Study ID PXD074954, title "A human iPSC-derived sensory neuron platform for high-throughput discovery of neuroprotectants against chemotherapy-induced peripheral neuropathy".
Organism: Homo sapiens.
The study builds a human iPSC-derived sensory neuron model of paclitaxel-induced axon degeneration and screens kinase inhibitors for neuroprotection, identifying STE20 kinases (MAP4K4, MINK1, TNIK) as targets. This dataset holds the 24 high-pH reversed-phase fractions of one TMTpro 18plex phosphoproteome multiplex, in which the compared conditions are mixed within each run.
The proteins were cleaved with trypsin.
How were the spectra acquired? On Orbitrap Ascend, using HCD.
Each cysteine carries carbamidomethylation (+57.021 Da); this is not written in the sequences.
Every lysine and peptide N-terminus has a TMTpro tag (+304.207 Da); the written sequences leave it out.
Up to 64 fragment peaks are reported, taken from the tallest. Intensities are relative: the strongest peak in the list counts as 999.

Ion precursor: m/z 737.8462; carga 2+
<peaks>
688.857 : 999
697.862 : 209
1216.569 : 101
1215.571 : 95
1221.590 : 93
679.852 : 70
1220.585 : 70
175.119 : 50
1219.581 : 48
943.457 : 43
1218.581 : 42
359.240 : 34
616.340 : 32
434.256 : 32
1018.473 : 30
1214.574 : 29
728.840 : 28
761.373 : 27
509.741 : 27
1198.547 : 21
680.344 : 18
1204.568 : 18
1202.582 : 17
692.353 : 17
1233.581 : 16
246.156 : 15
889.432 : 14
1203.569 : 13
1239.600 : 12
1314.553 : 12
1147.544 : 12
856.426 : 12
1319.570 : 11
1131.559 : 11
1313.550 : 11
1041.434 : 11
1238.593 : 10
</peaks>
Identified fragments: y1 +R at 175.119, y2 +A at 246.156, y3 +L at 359.240, y5 +QE at 616.340, y9 at 1041.434, b1 +E at 434.256, b4 +SGN at 692.353, y8-H3PO4 at 856.426, y9-H3PO4 at 943.457, b5-H3PO4 at 761.373, b6-H3PO4 at 889.432, b7-H3PO4 at 1018.473, b8-H3PO4 at 1131.559, parent-H3PO4++ at 688.857, parent-H2O++ at 728.840
Match: ESGNS[+79.9663]QELAR
Est. probability: 0.98
Formula: C50[13C]7H97N16[15N]2O25P; Error: -0.5 ppm; Intensity explained: 59%; Bond coverage: 6 of 9; Species: Homo sapiens; Precursor neutral mass: 1473.678 Da